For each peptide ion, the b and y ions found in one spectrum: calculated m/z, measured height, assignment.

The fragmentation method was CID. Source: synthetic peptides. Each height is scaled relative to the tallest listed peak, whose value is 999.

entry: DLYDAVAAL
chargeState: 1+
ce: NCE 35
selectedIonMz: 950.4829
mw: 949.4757
# m/z | 相対強度 | 帰属
559.31 | 10 | y6
578.25 | 50 | b5
677.31 | 190 | b6
722.37 | 20 | y7
748.35 | 300 | b7
819.39 | 999 | b8

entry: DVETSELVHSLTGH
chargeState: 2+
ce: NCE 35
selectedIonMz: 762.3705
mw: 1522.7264
# m/z | 相対強度 | 帰属
314.15 | 152 | y3
344.15 | 68 | b3
375.70 | 51 | y7 2+
427.23 | 152 | y4
432.24 | 68 | y8 2+
445.19 | 203 | b4
496.76 | 119 | y9 2+
505.74 | 68 | b9 2+
514.26 | 474 | y5
532.22 | 51 | b5
540.28 | 119 | y10 2+
549.26 | 51 | b10 2+
590.80 | 271 | y11 2+
605.80 | 135 | b11 2+
651.32 | 999 | y6
655.32 | 863 | y12 2+
656.33 | 135 | b12 2+
661.27 | 237 | b6
684.84 | 356 | b13 2+
704.86 | 898 | y13 2+
750.39 | 999 | y7
774.35 | 220 | b7
863.47 | 525 | y8
873.42 | 237 | b8
992.52 | 372 | y9
1010.48 | 322 | b9
1079.55 | 390 | y10
1097.51 | 119 | b10
1180.60 | 237 | y11
1210.59 | 119 | b11
1309.64 | 68 | y12
1311.64 | 203 | b12
1368.66 | 339 | b13

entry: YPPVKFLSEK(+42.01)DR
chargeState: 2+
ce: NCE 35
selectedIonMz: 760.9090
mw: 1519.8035
# m/z | 相対強度 | 帰属
261.12 | 90 | b2
290.15 | 10 | y2
358.18 | 40 | b3
395.21 | 40 | y6 2+
423.25 | 10 | b7 2+
457.24 | 160 | b4
460.25 | 80 | y3
466.77 | 30 | b8 2+
468.74 | 40 | y7 2+
532.79 | 90 | y8 2+
582.32 | 100 | y9 2+
585.34 | 110 | b5
589.29 | 90 | y4
616.34 | 20 | b10 2+
630.85 | 719 | y10 2+
673.85 | 20 | b11 2+
676.33 | 280 | y5
679.38 | 999 | y11 2+
732.41 | 200 | b6
789.41 | 240 | y6
845.49 | 130 | b7
932.52 | 40 | b8
936.48 | 659 | y7
1061.57 | 70 | b9
1064.57 | 320 | y8
1163.64 | 250 | y9
1231.67 | 20 | b10
1260.69 | 859 | y10
1346.70 | 100 | b11
1357.75 | 10 | y11

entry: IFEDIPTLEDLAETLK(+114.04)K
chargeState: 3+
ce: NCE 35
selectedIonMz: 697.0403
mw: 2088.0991
# m/z | 相対強度 | 帰属
261.16 | 60 | b2
389.25 | 20 | y2
390.20 | 20 | b3
502.33 | 10 | y3
505.23 | 30 | b4
603.38 | 20 | y4
618.31 | 50 | b5
732.43 | 30 | y5
736.40 | 180 | y12 2+
792.95 | 70 | y13 2+
803.46 | 30 | y6
850.46 | 80 | y14 2+
914.98 | 999 | y15 2+
988.51 | 80 | y16 2+

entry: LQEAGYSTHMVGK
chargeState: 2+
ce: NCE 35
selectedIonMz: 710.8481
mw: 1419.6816
# m/z | 相対強度 | 帰属
204.13 | 50 | y2
242.15 | 170 | b2
303.20 | 80 | y3
371.19 | 150 | b3
434.24 | 120 | y4
442.23 | 80 | b4
490.24 | 20 | y9 2+
499.25 | 40 | b5
525.76 | 20 | y10 2+
559.75 | 20 | b10 2+
571.30 | 140 | y5
590.28 | 320 | y11 2+
654.31 | 150 | y12 2+
662.31 | 100 | b6
672.35 | 150 | y6
749.35 | 30 | b7
759.38 | 500 | y7
850.39 | 20 | b8
922.45 | 260 | y8
979.47 | 819 | y9
987.45 | 130 | b9
1050.50 | 589 | y10
1118.49 | 180 | b10
1179.55 | 999 | y11
1217.56 | 529 | b11
1274.58 | 60 | b12

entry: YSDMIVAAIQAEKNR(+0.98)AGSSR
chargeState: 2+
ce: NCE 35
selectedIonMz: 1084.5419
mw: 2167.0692
# m/z | 相対強度 | 帰属
349.18 | 10 | y3
366.13 | 40 | b3
406.20 | 50 | y4
477.24 | 200 | y5
497.17 | 10 | b4
610.25 | 20 | b5
634.33 | 20 | y6
709.32 | 30 | b6
730.38 | 10 | y14 2+
748.37 | 90 | y7
780.36 | 40 | b7
836.46 | 30 | y16 2+
851.40 | 70 | b8
876.46 | 90 | y8
901.98 | 50 | y17 2+
959.49 | 20 | y18 2+
964.48 | 80 | b9
1003.01 | 10 | y19 2+
1005.51 | 90 | y9
1076.54 | 999 | y10
1163.58 | 30 | b11
1204.60 | 150 | y11
1292.62 | 40 | b12
1317.69 | 160 | y12
1388.72 | 80 | y13
1420.71 | 30 | b13
1459.76 | 130 | y14
1534.76 | 20 | b14
1558.83 | 50 | y15
1691.84 | 20 | b15
1762.88 | 20 | b16
1819.90 | 10 | b17

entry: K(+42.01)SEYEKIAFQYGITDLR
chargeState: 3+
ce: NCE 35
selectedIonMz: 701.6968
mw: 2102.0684
# m/z | 相対強度 | 帰属
258.14 | 80 | b2
288.20 | 360 | y2
387.19 | 80 | b3
403.23 | 70 | y3
404.20 | 20 | b6 2+
419.23 | 50 | y7 2+
460.74 | 90 | b7 2+
483.26 | 60 | y8 2+
496.26 | 70 | b8 2+
504.28 | 260 | y4
550.25 | 100 | b4
556.79 | 100 | y9 2+
569.79 | 80 | b9 2+
592.31 | 40 | y10 2+
617.36 | 170 | y5
633.82 | 410 | b10 2+
648.85 | 50 | y11 2+
674.38 | 999 | y6
679.29 | 200 | b5
712.90 | 50 | y12 2+
715.35 | 210 | b11 2+
743.86 | 110 | b12 2+
777.42 | 120 | y13 2+
800.41 | 160 | b13 2+
807.39 | 90 | b6
837.45 | 729 | y7
850.93 | 110 | b14 2+
858.95 | 250 | y14 2+
908.44 | 350 | b15 2+
920.47 | 110 | b7
923.47 | 300 | y15 2+
964.99 | 40 | b16 2+
965.51 | 180 | y8
966.99 | 140 | y16 2+
991.51 | 230 | b8
1112.57 | 120 | y9
1138.58 | 160 | b9
1183.61 | 60 | y10
1266.64 | 100 | b10
1429.70 | 30 | b11